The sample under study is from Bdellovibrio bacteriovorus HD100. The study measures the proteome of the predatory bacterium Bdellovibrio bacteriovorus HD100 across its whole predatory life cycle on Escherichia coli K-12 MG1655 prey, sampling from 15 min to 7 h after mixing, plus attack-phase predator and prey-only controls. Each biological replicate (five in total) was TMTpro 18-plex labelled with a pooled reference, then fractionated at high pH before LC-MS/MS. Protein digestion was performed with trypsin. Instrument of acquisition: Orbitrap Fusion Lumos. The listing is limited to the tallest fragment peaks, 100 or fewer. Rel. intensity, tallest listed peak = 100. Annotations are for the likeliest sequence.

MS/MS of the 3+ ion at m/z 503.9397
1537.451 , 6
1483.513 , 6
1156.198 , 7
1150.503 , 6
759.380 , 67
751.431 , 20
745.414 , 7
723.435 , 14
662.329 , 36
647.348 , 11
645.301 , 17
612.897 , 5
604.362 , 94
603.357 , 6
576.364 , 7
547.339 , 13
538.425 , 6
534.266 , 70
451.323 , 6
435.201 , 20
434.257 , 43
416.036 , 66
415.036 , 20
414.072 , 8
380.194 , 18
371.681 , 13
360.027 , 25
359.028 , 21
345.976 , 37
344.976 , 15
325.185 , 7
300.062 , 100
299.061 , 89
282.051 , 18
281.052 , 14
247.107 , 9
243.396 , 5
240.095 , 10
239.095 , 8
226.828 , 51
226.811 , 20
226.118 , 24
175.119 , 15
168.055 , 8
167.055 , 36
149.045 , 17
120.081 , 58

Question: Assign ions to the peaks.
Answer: 120.081 (immonium F), 175.119 (y1), 226.118 (internal-PQ), 325.185 (internal-PQV), 371.681 (y6-NH3++), 380.194 (y6++), 434.257 (b1), 435.201 (y3), 534.266 (y4), 547.339 (b2), 576.364 (a3), 604.362 (b3), 645.301 (y5-NH3), 662.329 (y5), 723.435 (a4), 751.431 (b4), 759.380 (y6)

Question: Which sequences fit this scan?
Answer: [TMTpro]-EIGFPQVMER, probability 0.99